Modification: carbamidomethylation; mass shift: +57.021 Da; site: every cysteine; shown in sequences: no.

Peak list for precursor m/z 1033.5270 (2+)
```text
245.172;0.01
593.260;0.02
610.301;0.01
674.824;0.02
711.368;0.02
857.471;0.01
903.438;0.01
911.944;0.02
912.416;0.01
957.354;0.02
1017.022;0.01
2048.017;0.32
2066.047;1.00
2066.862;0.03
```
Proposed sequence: QHTDKVDCLLHSVAFAPK (prob. 0.60); else another sequence or form (prob. 0.40)
Assigned peaks: 610.301 [b5], 911.944 [b16++], 593.260 [b5-NH3], 903.438 [b16-NH3++], 2066.047 [prec]

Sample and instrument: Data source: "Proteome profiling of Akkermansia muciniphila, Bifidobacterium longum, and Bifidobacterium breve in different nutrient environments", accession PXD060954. The sample was taken from Akkermansia muciniphila ATCC BAA-835. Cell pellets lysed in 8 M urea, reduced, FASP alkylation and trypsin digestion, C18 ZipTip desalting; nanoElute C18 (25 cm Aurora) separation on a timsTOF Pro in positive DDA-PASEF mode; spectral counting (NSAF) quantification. Digest: trypsin. Data acquired on timsTOF Pro.